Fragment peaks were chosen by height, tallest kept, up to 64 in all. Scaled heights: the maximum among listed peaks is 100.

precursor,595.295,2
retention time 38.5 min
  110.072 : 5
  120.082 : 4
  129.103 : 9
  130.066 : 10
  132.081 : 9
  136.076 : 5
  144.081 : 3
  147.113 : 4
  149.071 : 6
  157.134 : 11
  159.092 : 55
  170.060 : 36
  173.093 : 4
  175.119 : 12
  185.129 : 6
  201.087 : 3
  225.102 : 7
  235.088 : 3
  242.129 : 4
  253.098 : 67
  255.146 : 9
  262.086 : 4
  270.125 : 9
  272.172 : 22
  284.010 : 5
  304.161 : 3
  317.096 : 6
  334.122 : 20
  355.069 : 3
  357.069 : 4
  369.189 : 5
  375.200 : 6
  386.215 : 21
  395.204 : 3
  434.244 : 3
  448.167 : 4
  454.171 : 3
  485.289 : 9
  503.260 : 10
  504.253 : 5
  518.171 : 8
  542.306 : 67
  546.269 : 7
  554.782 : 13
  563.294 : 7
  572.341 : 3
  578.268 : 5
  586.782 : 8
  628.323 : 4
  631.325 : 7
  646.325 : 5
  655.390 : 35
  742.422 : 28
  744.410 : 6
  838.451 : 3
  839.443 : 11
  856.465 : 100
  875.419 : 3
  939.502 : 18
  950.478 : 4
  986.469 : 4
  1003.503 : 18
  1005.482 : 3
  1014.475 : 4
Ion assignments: y1 = 175.119 | y2 = 272.172 | y3 = 386.215 | y4 = 485.289 | y5 = 542.306 | y6 = 655.390 | y7 = 742.422 | y8 = 856.465 | y9 = 1003.503 | b2 = 334.122 | b3 = 448.167 | y2-NH3 = 255.146 | y3-NH3 = 369.189 | y8-H2O = 838.451 | y8-NH3 = 839.443 | y9-CH4SO = 939.502 | y9-NH3 = 986.469 | b2-CH4SO = 270.125 | b4-NH3 = 518.171 | prec-CH4SO 2+ = 563.294 | prec-NH3 2+ = 586.782 | internal M(+15.99)N = 262.086 | immonium W = 159.092
Putative peptide: WM(+15.99)NSLGVNPR (prob. 99%)
Formula: C51H80N16O15S
Matched intensity: 60%
Backbone bonds with an ion: 9 of 9
Protein match: Plastin-2 (LCP1, P13796)
Location: 403-412
Taxon: Homo sapiens
Precursor neutral mass: 1188.575 Da
Order taken from the database: none

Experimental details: The sample analysed here came from Homo sapiens. For these spectra the fragmentation method was HCD.